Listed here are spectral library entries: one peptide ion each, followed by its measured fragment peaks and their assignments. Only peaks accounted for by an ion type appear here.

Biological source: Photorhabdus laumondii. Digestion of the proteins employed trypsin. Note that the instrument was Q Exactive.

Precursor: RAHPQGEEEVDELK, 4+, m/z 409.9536
129.103 30 y1-H2O
130.087 19 y1-NH3
147.113 36 y1
187.072 8 internal GE
215.103 7 internal VD
217.082 10 internal DE-CO
226.119 15 internal PQ
228.147 8 b2
241.082 9 internal EE-H2O
242.186 5 y2-H2O
245.077 32 internal DE
259.092 7 internal EE
260.197 44 y2
283.141 7 internal PQG
295.662 26 b5++
302.170 5 y5++
315.661 4 b6-NH3++
316.114 4 internal GEE
324.172 26 b6++
337.210 12 a3
344.146 10 internal EVD
347.195 5 b3-H2O
365.205 100 b3
371.229 17 y3-H2O
379.688 14 b7-H2O++
388.694 68 b7++
389.240 13 y3
412.182 11 internal PQGE
444.211 11 b8-H2O++
444.707 10 b8-NH3++
453.215 90 b8++
462.257 4 b4
486.254 4 y4-H2O
487.244 4 y4-NH3
504.267 100 y4
508.732 11 b9-H2O++
517.737 47 b9++
541.226 12 internal PQGEE
590.317 20 b5
603.335 30 y5
647.338 4 b6
670.267 9 internal PQGEEE
732.376 4 y6
776.380 10 b7
905.424 10 b8
Reliability: 0.99

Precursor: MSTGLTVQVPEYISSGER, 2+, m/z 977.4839
175.119 4 y1
219.080 2 b2
228.098 1 internal STG-H2O
228.134 2 internal VQ
246.109 2 internal STG
254.150 2 internal TGL-H2O
272.160 3 internal TGL
302.117 3 b3-H2O
327.203 1 internal VQV
329.182 3 internal TVQ
359.138 3 b4-H2O
359.192 4 internal STGL
361.183 2 y3
373.208 2 internal TGLT
377.149 4 b4
448.216 2 y4
462.238 7 a5
472.222 3 b5-H2O
490.233 4 b5
535.248 8 y5
573.271 7 b6-H2O
591.281 4 b6
648.331 3 y6
672.339 7 b7-H2O
690.351 3 b7
800.397 5 b8-H2O
811.394 5 y7
818.410 4 b8
899.466 4 b9-H2O
917.477 4 b9
940.438 2 y8
1019.482 2 y9-H2O
1020.464 2 y9-NH3
1037.491 100 y9
1136.559 28 y10
1246.609 3 y11-H2O
1247.595 8 y11-NH3
1264.619 40 y11
1363.687 20 y12
1447.715 2 y13-NH3
1464.734 25 y13
1577.815 2 y14
1634.841 2 y15
Reliability: 0.99